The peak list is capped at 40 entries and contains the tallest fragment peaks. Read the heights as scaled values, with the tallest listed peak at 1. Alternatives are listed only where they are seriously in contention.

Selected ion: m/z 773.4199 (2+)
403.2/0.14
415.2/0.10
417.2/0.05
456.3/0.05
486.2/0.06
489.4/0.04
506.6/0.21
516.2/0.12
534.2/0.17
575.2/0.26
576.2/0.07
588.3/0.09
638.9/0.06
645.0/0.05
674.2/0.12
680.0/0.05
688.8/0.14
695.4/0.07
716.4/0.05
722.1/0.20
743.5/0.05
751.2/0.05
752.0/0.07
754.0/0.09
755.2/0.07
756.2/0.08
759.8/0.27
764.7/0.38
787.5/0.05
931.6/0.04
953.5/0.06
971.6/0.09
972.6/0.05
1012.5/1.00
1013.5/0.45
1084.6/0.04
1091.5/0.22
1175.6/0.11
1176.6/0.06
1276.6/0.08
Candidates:
1. VGITYPQLVGDVER - near certain
PTMs: none
Formula: C69H112N18O22
Theoretical neutral mass: 1544.8199 Da
Intensity explained: 63%
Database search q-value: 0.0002
Protein: Pyruvate kinase (BAE27_14755, A0A1E7YJ32)
Measured neutral mass: 1544.825 Da
Order not fixed by the main ion series: V1-G2, P6-Q7, G10-D11, V12-R14
Assigned peaks: 403.2 = y3, 516.2 = b5-H2O, 534.2 = b5, 575.2 = y5, 576.2 = y5 isotope, 588.3 = y10²⁺, 638.9 = y11²⁺, 674.2 = y6, 695.4 = y12²⁺, 764.7 = p-H2O²⁺, 787.5 = y7, 953.5 = b9-H2O, 971.6 = b9, 972.6 = b9 isotope, 1012.5 = y9, 1013.5 = y9 isotope, 1175.6 = y10, 1176.6 = y10 isotope, 1276.6 = y11

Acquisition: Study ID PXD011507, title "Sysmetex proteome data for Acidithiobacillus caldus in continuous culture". Taxonomy: Acidithiobacillus caldus. Reference proteome of the acidophilic sulfur-oxidising bacterium Acidithiobacillus caldus grown axenically in continuous culture, part of a biomining project studying planktonic and biofilm cells of single and mixed acidophile cultures on chalcopyrite. Experimental condition: strain: DSM 8584; genome: GCF_000175575.2; setting: axenic continuous culture, 38 °C; medium: Mackintosh basal salt medium with 5 mM potassium tetrathionate, pH 2.0. The proteins underwent trypsin digestion. Spectra were acquired by CID fragmentation; the instrument was LTQ Orbitrap Elite. Fragment m/z values are accurate only to about 0.5.